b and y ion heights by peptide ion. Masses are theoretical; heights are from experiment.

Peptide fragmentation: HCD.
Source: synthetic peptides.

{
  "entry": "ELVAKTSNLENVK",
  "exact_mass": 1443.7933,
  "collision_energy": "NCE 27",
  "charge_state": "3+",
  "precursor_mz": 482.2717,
  "mzs": [552.306, 601.841, 602.351, 516.788, 904.473, 489.267, 147.113, 543.295, 803.426, 716.394, 360.224, 243.134, 301.679, 246.181, 1032.568],
  "intensities": [1000, 710, 520, 400, 310, 280, 220, 180, 150, 140, 130, 120, 70, 30, 30],
  "annotation": ["y10^2", "y11^2", "y5", "y9^2", "y8", "y4", "y1", "b10^2", "y7", "y6", "y3", "b2", "y5^2", "y2", "y9"]
}

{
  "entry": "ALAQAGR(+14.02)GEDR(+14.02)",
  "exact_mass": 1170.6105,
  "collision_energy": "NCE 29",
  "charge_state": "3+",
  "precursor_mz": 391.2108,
  "mzs": [494.252, 458.733, 394.704, 185.128, 189.135, 304.162, 550.794, 490.226, 359.186],
  "intensities": [1000, 180, 130, 110, 110, 80, 80, 50, 30],
  "annotation": ["y9^2", "y8^2", "y7^2", "b2", "y1", "y2", "y10^2", "y4", "y6^2"]
}

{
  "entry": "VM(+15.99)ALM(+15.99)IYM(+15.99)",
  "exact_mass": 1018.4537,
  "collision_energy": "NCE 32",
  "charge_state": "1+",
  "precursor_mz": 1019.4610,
  "mzs": [318.148, 329.117, 578.268, 431.232, 247.111, 691.352, 589.236, 166.053, 442.201, 702.320, 854.415],
  "intensities": [1000, 840, 780, 740, 440, 350, 310, 210, 120, 60, 50],
  "annotation": ["b3", "y2", "b5", "b4", "b2", "b6", "y4", "y1", "y3", "y5", "b7"]
}

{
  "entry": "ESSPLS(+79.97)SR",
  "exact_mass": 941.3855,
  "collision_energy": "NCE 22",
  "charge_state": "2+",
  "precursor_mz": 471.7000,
  "mzs": [320.147, 639.286, 363.663, 429.149, 726.318, 262.151, 542.233, 175.119, 217.082, 304.114, 407.179, 813.350],
  "intensities": [1000, 330, 270, 230, 160, 100, 60, 50, 50, 30, 30, 20],
  "annotation": ["y5^2", "y5", "y6^2", "y3", "y6", "y2", "y4", "y1", "b2", "b3", "y7^2", "y7"]
}

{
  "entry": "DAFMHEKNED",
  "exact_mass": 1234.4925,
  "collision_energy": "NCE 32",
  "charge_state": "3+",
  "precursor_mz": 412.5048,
  "mzs": [386.167, 451.687, 771.327, 525.221, 134.045, 634.268, 187.071, 505.225, 560.740, 263.087, 487.213, 902.367, 334.140],
  "intensities": [1000, 578, 380, 296, 268, 253, 239, 183, 70, 42, 42, 42, 14],
  "annotation": ["y6^2", "y7^2", "y6", "y8^2", "y1", "y5", "b2", "y4", "y9^2", "y2", "b8^2", "y7", "b3"]
}

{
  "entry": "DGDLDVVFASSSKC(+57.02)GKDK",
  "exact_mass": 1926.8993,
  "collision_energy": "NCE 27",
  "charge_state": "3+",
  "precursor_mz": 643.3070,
  "mzs": [764.377, 288.083, 657.330, 706.864, 820.919, 607.795, 878.433, 173.056, 516.194, 401.167, 534.261, 996.478, 147.113, 1067.515, 1214.583, 615.262, 822.414, 262.140, 498.743, 607.287, 906.943, 909.446, 447.256, 455.227, 714.330, 735.382, 1313.652],
  "intensities": [1000, 640, 600, 440, 430, 350, 220, 200, 100, 90, 80, 80, 70, 70, 60, 50, 50, 40, 40, 30, 30, 30, 20, 20, 20, 10, 10],
  "annotation": ["y14^2", "b3", "y12^2", "y13^2", "y15^2", "y11^2", "y16^2", "b2", "b5", "b4", "y10^2", "y9", "y1", "y10", "y11", "b6", "y7", "y2", "y9^2", "y5", "y17^2", "y8", "y4", "y8^2", "b7", "y6", "y12"]
}

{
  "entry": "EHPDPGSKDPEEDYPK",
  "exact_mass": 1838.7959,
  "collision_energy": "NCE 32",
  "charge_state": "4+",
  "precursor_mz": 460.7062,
  "mzs": [244.166, 267.109, 479.188, 651.298, 407.229, 522.256, 147.113, 877.394, 482.212, 595.260, 632.788, 992.421, 439.201, 240.098, 454.546, 530.738, 560.761, 681.315, 288.624, 364.162, 604.278, 403.187, 780.341, 261.632],
  "intensities": [1000, 767, 589, 356, 315, 301, 288, 233, 123, 96, 96, 96, 82, 55, 55, 55, 55, 55, 41, 41, 41, 27, 27, 14],
  "annotation": ["y2", "b2", "b4", "y5", "y3", "y4", "y1", "y7", "b9^2", "b11^2", "y11^2", "y8", "y7^2", "b4^2", "y12^3", "b10^2", "y9^2", "y12^2", "b5^2", "b3", "y10^2", "y10^3", "y6", "y4^2"]
}